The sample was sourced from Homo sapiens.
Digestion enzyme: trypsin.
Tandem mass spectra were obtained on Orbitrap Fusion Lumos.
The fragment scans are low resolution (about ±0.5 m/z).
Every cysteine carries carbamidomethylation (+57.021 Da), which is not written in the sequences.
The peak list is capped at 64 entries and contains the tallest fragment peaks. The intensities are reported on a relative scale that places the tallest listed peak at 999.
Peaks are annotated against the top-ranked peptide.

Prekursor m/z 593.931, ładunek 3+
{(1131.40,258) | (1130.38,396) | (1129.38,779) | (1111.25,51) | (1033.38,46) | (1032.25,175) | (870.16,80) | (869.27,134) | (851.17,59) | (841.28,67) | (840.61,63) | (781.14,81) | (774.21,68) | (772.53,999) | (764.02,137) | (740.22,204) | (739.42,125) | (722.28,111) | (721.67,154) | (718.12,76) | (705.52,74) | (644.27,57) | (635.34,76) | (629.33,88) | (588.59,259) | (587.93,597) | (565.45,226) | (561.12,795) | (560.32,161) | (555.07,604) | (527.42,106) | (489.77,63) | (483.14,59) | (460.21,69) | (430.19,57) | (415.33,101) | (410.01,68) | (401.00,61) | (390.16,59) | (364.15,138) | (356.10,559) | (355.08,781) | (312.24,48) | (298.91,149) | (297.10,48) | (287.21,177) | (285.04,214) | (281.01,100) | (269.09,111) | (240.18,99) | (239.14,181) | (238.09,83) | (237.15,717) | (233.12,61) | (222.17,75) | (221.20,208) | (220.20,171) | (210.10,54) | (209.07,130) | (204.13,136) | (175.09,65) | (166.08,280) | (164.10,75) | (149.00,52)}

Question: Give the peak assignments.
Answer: [(204.13, "y2+"), (364.15, "y3+"), (740.22, "y6+"), (869.27, "y7+"), (1032.25, "y8+"), (1129.38, "y9+"), (565.45, "y9++"), (629.33, "y10++"), (721.67, "y12++"), (772.53, "y13++"), (841.28, "y14++"), (561.12, "y14+++"), (237.15, "b2+"), (644.27, "b11++"), (635.34, "b11-H2O++"), (209.07, "a2+"), (587.93, "precursor-H2O+++"), (870.16, "y7+ iso1"), (1033.38, "y8+ iso1"), (1130.38, "y9+ iso1")]

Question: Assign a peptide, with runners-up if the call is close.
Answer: VHTGQKPYECSECGK
Confidence: 99%
Other contenders: none in contention